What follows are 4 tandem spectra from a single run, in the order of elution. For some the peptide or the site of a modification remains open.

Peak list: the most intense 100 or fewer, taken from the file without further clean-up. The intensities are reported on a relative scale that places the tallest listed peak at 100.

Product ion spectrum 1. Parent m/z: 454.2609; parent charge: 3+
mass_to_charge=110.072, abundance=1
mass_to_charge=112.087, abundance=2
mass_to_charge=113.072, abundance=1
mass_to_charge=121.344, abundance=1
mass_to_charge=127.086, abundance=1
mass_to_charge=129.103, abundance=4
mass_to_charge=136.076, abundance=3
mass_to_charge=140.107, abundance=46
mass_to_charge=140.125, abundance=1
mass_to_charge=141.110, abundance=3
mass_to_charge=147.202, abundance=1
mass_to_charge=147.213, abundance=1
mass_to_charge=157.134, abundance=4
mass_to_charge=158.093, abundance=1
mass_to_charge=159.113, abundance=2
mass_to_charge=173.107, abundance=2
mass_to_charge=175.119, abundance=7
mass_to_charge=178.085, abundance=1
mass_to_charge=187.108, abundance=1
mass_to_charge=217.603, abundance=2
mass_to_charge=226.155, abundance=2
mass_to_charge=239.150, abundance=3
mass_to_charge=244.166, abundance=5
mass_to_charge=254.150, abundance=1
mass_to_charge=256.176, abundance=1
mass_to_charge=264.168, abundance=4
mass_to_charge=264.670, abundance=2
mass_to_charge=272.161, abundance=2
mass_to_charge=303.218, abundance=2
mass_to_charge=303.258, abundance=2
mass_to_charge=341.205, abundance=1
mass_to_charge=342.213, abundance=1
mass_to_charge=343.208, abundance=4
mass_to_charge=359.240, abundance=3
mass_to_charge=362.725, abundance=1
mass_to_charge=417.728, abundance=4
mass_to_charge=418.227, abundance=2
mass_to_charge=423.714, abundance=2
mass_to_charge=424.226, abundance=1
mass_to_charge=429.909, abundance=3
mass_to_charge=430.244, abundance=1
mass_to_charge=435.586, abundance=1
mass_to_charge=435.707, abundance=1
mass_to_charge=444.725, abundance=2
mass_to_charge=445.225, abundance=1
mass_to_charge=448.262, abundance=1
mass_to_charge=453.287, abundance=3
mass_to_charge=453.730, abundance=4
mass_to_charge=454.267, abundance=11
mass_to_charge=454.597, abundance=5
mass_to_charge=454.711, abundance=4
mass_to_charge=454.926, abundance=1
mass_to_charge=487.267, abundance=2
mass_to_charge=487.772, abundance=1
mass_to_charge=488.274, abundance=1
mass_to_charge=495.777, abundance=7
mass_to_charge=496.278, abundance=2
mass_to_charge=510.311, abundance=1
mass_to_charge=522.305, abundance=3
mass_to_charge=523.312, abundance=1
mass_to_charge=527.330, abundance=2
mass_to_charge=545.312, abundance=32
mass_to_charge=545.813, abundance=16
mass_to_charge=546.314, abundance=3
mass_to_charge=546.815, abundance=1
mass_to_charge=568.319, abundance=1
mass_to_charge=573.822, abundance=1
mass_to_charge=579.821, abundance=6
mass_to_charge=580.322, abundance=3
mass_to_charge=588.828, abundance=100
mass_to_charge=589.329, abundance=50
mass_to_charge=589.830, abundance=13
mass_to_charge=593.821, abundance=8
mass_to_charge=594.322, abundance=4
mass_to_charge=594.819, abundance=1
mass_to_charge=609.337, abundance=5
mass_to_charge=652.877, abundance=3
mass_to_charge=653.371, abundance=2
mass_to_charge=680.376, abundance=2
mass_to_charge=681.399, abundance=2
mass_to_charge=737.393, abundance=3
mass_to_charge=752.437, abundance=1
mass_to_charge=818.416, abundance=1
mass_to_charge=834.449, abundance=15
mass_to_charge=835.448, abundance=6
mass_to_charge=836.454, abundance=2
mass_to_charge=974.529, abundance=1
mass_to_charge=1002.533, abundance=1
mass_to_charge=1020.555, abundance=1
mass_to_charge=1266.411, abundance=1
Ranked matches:
* K[Propionyl]SVRPGASYK[Propionyl]R - 55%
* [Propionyl]-KSVRPGASYK[Propionyl]R - 35%
Protein's organism: Homo sapiens
Interpreted peaks under the best match: 112.087 = immonium R-NH3; 136.076 = immonium Y; 157.134 = a1+; 158.093 = y1-NH3+; 159.113 = internal SV-CO; 175.119 = y1+; 187.108 = internal SV; 244.166 = a2+; 254.150 = b2-H2O+; 256.176 = internal VR; 264.168 = b4++; 264.670 = b4++ isotope; 272.161 = b2+; 341.205 = b6++; 342.213 = y2-NH3+; 343.208 = internal SVR; 359.240 = y2+; 417.728 = y7++; 418.227 = y7++ isotope; 448.262 = prec-H2O+++; 487.267 = y8-NH3++; 487.772 = y8-NH3++ isotope; 488.274 = y8-NH3++ 2nd isotope; 495.777 = y8++; 496.278 = y8++ isotope; 510.311 = b4-NH3+; 522.305 = y3+; 523.312 = y3+ isotope; 527.330 = b4+; 545.312 = y9++; 545.813 = y9++ isotope; 546.314 = y9++ 2nd isotope; 546.815 = y9++ 3rd isotope; 579.821 = y10-H2O++; 580.322 = y10-H2O++ isotope; 588.828 = y10++; 589.329 = y10++ isotope; 589.830 = y10++ 2nd isotope; 593.821 = b10++; 594.322 = b10++ isotope; 594.819 = b10++ 2nd isotope; 609.337 = y4+; 680.376 = y5+; 681.399 = b6+; 737.393 = y6+; 752.437 = b7+; 834.449 = y7+; 835.448 = y7+ isotope; 836.454 = y7+ 2nd isotope; 1002.533 = b9+

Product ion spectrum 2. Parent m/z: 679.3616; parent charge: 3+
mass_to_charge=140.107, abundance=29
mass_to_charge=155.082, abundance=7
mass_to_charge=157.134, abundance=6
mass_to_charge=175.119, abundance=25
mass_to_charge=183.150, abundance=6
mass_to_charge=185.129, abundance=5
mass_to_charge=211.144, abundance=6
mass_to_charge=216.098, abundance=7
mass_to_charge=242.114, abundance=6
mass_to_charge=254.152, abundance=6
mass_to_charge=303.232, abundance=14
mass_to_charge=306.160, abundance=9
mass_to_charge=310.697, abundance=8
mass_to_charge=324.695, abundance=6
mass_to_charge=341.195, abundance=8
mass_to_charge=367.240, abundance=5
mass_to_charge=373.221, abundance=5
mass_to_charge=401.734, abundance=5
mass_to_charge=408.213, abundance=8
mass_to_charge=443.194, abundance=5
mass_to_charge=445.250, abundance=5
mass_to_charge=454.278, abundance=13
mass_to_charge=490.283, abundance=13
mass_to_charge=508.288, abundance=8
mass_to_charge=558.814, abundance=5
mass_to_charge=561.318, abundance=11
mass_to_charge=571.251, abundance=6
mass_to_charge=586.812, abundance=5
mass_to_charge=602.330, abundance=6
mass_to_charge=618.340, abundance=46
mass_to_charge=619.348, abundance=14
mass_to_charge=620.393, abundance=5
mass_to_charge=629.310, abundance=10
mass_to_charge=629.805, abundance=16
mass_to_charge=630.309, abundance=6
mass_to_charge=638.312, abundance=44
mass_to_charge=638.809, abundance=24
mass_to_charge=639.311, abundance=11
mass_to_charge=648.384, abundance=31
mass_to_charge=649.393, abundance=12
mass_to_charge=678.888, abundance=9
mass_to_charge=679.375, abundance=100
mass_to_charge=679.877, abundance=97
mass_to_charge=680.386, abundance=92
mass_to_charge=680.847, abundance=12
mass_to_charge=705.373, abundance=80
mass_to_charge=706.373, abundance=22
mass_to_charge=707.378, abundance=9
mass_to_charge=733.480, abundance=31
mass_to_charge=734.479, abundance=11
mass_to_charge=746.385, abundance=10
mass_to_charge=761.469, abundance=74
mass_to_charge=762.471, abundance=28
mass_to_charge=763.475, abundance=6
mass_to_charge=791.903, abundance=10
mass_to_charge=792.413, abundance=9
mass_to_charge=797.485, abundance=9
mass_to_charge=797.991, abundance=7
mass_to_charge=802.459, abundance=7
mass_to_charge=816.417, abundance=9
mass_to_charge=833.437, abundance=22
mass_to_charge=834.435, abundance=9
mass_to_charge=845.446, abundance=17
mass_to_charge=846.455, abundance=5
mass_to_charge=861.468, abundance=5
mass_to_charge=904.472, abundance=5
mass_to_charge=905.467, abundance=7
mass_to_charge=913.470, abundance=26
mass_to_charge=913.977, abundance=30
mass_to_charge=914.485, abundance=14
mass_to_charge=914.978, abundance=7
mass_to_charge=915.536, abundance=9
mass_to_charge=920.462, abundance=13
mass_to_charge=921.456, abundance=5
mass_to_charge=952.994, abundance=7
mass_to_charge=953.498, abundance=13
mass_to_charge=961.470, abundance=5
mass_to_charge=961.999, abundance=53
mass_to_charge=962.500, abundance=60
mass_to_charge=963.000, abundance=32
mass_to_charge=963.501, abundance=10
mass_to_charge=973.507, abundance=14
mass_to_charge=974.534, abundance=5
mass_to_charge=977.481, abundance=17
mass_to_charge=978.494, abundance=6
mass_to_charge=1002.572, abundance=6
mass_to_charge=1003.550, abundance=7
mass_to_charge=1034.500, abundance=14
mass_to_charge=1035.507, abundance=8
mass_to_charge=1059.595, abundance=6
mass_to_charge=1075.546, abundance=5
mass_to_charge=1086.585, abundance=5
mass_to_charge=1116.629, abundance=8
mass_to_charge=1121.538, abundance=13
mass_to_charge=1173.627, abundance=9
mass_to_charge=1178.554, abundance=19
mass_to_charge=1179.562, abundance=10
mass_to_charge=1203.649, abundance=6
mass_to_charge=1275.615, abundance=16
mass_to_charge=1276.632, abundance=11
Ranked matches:
* LPSRPPLPGSGGSQSGAK[Propionyl]MR - 90%
Mods: propionylation on K18
Protein's organism: Homo sapiens
Stretches of unproven order: S3-R4
Interpreted peaks: 155.082 = internal PG; 175.119 = y1+; 183.150 = a2+; 211.144 = b2+; 216.098 = internal SQ; 242.114 = internal PGS; 306.160 = y2+; 324.695 = b6++; 341.195 = internal PSR; 408.213 = y7-H2O++; 454.278 = b4+; 490.283 = y3+; 558.814 = b12++; 561.318 = y4+; 602.330 = b13++; 618.340 = y5+; 619.348 = y5+ isotope; 620.393 = a6+; 629.310 = y13-H2O++; 629.805 = y13-NH3++; 630.309 = y13-NH3++ isotope; 638.312 = y13++; 638.809 = y13++ isotope; 639.311 = y13++ 2nd isotope; 648.384 = b6+; 649.393 = b6+ isotope; 705.373 = y6+; 706.373 = y6+ isotope; 707.378 = y6+ 2nd isotope; 761.469 = b7+; 762.471 = b7+ isotope; 763.475 = b7+ 2nd isotope; 791.903 = y16++; 833.437 = y7+; 834.435 = y7+ isotope; 904.472 = y18-H2O++; 913.470 = y18++; 913.977 = y18++ isotope; 914.485 = y18++ 2nd isotope; 914.978 = y18++ 3rd isotope; 915.536 = b9+; 920.462 = y8+; 952.994 = y19-H2O++; 953.498 = y19-NH3++; 961.999 = y19++; 962.500 = y19++ isotope; 963.000 = y19++ 2nd isotope; 963.501 = y19++ 3rd isotope; 977.481 = y9+; 1002.572 = b10+; 1034.500 = y10+; 1035.507 = y10+ isotope; 1059.595 = b11+; 1116.629 = b12+; 1121.538 = y11+; 1178.554 = y12+; 1179.562 = y12+ isotope; 1203.649 = b13+; 1275.615 = y13+

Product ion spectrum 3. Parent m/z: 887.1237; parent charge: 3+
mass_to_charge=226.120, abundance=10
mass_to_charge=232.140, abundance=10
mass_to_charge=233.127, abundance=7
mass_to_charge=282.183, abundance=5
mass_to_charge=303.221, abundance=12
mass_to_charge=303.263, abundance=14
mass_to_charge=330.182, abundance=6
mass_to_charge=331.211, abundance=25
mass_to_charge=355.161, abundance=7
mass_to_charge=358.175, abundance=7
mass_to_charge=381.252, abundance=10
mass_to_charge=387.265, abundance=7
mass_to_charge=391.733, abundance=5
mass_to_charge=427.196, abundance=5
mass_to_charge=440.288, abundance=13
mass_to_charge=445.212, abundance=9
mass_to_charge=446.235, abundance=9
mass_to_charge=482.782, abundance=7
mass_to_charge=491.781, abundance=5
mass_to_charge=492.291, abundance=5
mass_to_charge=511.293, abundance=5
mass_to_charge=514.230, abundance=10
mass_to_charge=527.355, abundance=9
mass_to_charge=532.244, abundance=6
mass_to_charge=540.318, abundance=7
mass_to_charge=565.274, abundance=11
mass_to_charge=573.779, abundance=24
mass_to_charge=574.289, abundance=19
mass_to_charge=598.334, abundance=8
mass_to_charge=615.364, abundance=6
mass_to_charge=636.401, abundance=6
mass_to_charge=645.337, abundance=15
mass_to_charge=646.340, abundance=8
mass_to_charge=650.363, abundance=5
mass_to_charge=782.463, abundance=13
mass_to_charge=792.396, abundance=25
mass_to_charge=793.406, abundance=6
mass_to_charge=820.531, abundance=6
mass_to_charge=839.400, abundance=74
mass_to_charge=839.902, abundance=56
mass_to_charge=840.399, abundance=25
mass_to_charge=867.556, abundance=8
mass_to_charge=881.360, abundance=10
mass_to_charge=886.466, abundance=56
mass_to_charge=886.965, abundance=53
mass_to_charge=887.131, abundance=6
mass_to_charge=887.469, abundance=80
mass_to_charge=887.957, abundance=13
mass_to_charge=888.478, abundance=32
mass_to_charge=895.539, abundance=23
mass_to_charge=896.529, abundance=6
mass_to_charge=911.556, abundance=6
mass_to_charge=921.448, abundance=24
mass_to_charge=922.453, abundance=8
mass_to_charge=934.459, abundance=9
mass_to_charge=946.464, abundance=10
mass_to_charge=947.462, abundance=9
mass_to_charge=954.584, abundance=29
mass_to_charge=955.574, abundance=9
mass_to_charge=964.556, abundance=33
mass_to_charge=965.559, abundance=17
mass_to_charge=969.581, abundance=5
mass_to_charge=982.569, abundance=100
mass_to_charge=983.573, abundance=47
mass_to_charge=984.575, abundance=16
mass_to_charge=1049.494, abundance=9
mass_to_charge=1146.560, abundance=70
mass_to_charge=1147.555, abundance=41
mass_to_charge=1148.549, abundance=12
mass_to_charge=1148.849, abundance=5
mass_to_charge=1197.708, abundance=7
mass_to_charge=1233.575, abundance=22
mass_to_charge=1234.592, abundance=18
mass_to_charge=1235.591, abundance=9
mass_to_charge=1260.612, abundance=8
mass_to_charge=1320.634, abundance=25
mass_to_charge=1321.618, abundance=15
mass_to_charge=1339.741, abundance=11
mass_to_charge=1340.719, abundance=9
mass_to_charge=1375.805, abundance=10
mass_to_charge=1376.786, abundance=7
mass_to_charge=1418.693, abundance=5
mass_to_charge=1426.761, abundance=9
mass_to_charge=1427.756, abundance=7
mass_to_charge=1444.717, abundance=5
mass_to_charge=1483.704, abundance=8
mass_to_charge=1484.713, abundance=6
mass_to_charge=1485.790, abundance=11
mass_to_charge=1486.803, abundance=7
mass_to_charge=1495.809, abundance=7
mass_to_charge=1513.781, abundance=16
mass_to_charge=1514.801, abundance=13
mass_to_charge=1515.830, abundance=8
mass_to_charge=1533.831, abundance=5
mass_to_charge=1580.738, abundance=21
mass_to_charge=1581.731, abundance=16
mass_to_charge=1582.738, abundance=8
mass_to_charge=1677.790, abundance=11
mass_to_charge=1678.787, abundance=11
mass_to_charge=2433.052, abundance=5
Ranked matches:
* ARLQEK[Propionyl]LSPPYSSPQEFAQDVGR - 90%
Mods: propionylation on K6
Protein's organism: Homo sapiens
Stretches of unproven order: A1-E5, G22-R23
Interpreted peaks: 226.120 = internal PQ; 232.140 = y2+; 331.211 = y3+; 355.161 = internal PQE; 358.175 = internal PPY; 391.733 = b6++; 445.212 = internal SPPY; 446.235 = y4+; 482.782 = b8-H2O++; 491.781 = b8++; 532.244 = internal PPYSS; 540.318 = b9++; 565.274 = y10-NH3++; 573.779 = y10++; 574.289 = y5+; 598.334 = b5+; 645.337 = y6+; 646.340 = y6+ isotope; 782.463 = b6+; 792.396 = y7+; 793.406 = y7+ isotope; 839.400 = y15++; 839.902 = y15++ isotope; 840.399 = y15++ 2nd isotope; 895.539 = b7+; 921.448 = y8+; 922.453 = y8+ isotope; 964.556 = b8-H2O+; 965.559 = b8-H2O+ isotope; 982.569 = b8+; 983.573 = b8+ isotope; 984.575 = b8+ 2nd isotope; 1049.494 = y9+; 1146.560 = y10+; 1147.555 = y10+ isotope; 1148.549 = y10+ 2nd isotope; 1233.575 = y11+; 1320.634 = y12+; 1339.741 = b11+; 1426.761 = b12+; 1427.756 = b12+ isotope; 1483.704 = y13+; 1484.713 = y13+ isotope; 1495.809 = b13-H2O+; 1513.781 = b13+; 1580.738 = y14+; 1581.731 = y14+ isotope; 1582.738 = y14+ 2nd isotope; 1677.790 = y15+; 1678.787 = y15+ isotope

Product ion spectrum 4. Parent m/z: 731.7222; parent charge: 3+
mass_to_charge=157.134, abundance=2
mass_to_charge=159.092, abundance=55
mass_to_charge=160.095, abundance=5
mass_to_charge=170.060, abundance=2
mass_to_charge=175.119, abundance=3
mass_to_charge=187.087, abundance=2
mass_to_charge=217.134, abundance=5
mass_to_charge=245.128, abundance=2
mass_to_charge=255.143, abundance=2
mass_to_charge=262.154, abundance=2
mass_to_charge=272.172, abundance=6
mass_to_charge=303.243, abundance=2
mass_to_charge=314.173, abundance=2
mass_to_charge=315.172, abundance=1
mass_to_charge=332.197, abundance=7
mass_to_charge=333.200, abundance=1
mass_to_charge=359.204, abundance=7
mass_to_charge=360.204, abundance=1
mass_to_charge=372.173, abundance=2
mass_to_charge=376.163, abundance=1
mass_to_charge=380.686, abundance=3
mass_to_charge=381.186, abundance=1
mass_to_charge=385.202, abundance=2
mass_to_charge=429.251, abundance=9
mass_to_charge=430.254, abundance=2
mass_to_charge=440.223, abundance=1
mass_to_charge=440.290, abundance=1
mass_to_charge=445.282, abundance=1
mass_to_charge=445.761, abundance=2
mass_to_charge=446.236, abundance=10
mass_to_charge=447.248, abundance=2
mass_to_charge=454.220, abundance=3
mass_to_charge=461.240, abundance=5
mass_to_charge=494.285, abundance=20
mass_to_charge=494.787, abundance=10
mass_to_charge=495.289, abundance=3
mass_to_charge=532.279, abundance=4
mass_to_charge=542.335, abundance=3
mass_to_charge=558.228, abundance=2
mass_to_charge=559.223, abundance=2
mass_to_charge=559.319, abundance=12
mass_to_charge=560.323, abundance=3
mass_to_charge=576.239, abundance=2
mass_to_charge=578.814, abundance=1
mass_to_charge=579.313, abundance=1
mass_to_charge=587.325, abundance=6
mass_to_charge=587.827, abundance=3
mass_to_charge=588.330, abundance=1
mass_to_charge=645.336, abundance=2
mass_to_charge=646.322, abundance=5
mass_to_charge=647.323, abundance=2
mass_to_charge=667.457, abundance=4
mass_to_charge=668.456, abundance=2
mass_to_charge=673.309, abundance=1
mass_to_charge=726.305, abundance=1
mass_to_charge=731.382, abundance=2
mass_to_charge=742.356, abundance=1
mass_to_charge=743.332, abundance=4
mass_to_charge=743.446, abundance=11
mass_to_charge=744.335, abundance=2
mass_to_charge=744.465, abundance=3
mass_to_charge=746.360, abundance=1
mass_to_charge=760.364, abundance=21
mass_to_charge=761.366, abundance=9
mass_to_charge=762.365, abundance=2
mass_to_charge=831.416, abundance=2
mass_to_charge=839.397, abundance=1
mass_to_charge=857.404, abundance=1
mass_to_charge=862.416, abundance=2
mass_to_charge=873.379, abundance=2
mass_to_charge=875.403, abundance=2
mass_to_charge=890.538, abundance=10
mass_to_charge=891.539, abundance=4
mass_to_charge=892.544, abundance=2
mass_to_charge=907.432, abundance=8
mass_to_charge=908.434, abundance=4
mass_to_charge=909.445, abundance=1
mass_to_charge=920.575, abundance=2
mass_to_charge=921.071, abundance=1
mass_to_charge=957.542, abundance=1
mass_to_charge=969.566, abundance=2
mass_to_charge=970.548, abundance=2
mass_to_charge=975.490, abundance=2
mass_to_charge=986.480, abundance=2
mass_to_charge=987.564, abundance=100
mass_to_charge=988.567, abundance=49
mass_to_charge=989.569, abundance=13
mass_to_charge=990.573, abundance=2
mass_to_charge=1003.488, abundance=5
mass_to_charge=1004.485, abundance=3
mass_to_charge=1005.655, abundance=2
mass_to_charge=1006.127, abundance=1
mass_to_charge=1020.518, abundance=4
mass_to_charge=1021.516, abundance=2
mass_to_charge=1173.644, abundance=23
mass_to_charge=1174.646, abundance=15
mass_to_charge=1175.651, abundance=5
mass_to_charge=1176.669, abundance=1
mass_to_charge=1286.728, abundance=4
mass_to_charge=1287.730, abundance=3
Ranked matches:
* FK[Propionyl]EANNFLWPFK[Propionyl]LSSPR - 90%
Mods: propionylation on K2 and propionylation on K12
Protein's organism: Homo sapiens
Stretches of unproven order: F1-K2
Interpreted peaks: 159.092 = immonium W; 160.095 = immonium W isotope; 175.119 = y1+; 217.134 = internal PF-CO; 245.128 = internal PF; 255.143 = y2-NH3+; 272.172 = y2+; 314.173 = internal K[Propionyl]E; 315.172 = b2-NH3+; 332.197 = b2+; 333.200 = b2+ isotope; 359.204 = y3+; 360.204 = y3+ isotope; 372.173 = b6-NH3++; 376.163 = internal NNF; 380.686 = b6++; 381.186 = b6++ isotope; 429.251 = internal PFK[Propionyl]; 430.254 = internal PFK[Propionyl] isotope; 445.282 = internal FK[Propionyl]L; 445.761 = y7++; 446.236 = y4+; 454.220 = b7++; 461.240 = b3+; 494.285 = y8++; 494.787 = y8++ isotope; 495.289 = y8++ 2nd isotope; 532.279 = b4+; 542.335 = internal PFK[Propionyl]L; 559.319 = y5+; 560.323 = y5+ isotope; 578.814 = y9-NH3++; 579.313 = y9-NH3++ isotope; 587.325 = y9++; 587.827 = y9++ isotope; 588.330 = y9++ 2nd isotope; 646.322 = b5+; 647.323 = b5+ isotope; 742.356 = b6-H2O+; 743.332 = b6-NH3+; 743.446 = y6+; 744.335 = b6-NH3+ isotope; 760.364 = b6+; 761.366 = b6+ isotope; 762.365 = b6+ 2nd isotope; 907.432 = b7+; 908.434 = b7+ isotope; 987.564 = y8+; 988.567 = y8+ isotope; 989.569 = y8+ 2nd isotope; 990.573 = y8+ 3rd isotope; 1003.488 = b8-NH3+; 1004.485 = b8-NH3+ isotope; 1020.518 = b8+; 1021.516 = b8+ isotope; 1173.644 = y9+; 1174.646 = y9+ isotope; 1175.651 = y9+ 2nd isotope; 1286.728 = y10+; 1287.730 = y10+ isotope

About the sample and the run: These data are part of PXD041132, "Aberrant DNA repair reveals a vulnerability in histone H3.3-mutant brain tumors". The sample was sourced from Homo sapiens. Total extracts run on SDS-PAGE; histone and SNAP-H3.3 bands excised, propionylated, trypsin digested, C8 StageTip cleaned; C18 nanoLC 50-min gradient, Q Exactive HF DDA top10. The protein sample was treated with trypsin for digestion. Precursors were fragmented using HCD; instrument: Q Exactive HF.